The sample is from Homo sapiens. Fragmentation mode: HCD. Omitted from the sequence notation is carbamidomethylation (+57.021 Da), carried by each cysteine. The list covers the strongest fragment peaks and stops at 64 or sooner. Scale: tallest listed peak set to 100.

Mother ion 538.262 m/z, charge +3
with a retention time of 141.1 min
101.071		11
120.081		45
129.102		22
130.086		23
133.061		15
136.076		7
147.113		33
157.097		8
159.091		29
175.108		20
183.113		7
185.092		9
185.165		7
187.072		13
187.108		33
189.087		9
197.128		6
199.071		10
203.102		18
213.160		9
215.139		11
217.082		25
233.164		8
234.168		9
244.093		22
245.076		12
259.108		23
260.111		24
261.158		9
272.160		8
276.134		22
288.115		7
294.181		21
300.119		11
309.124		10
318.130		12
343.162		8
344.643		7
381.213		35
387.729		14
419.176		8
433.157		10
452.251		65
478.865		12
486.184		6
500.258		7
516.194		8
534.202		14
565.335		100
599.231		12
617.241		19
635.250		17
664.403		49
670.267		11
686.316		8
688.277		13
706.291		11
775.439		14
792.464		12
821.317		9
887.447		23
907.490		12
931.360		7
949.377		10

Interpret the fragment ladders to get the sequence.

The 3+ precursor at m/z 538.262 corresponds to a neutral mass of 1611.764 Da.

We read the y series from the C-terminus, starting from water plus a proton (19.018):
y1 147.113: +128.095 = K
y2 294.181: +147.068 = F
y3 381.213: +87.032 = S
y4 452.251: +71.038 = A
y5 565.335: +113.084 = L/I
y6 664.403: +99.068 = V
y7 792.464: +128.061 = Q
y8 907.490: +115.026 = D
From: last y ion; to: whole peptide (MH+); difference: 705.28 = a gap (residues unknown)

From the N-terminus, the b series, with one proton (1.007) as its origin:
b2 203.102: +202.095 = a gap that fits A + M, or T + T (order open)
b3 318.130: +115.028 = D
b4 419.176: +101.046 = T
b5 534.202: +115.026 = D
b6 635.250: +101.048 = T
b7 706.291: +71.041 = A
b8 821.317: +115.026 = D
b9 949.377: +128.060 = Q

From these steps alone: [202.095]DTDTADQVLASFK. L = Leu or Ile.

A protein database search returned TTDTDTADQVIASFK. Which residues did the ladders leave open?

202.095 Da is TT, whose residues add up to 202.095.
Calculated mass 1611.763 Da; observed 1611.764 Da.

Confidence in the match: 99%
Marked peaks: 147.113: y(1), 294.181: y(2), 381.213: y(3), 452.251: y(4), 565.335: y(5), 664.403: y(6), 792.464: y(7), 907.490: y(8), 203.102: b(2), 318.130: b(3), 419.176: b(4), 534.202: b(5), 635.250: b(6), 706.291: b(7), 821.317: b(8), 949.377: b(9), 129.102: y(1)-H2O, 130.086: y(1)-NH3, 775.439: y(7)-NH3, 387.729: y(7)-H2O²⁺, 185.092: b(2)-H2O, 300.119: b(3)-H2O, 516.194: b(5)-H2O, 617.241: b(6)-H2O, 688.277: b(7)-H2O, 931.360: b(9)-H2O, 175.108: a(2), 185.165: int(VI-CO), 187.072: int(AD), 189.087: int(TD-CO), 199.071: int(TD-H2O), 213.160: int(VI), 217.082: int(TD), 244.093: int(DQ), 272.160: int(IAS), 343.162: int(DQV), 433.157: int(TDTD), 101.071: imm Q, 120.081: imm F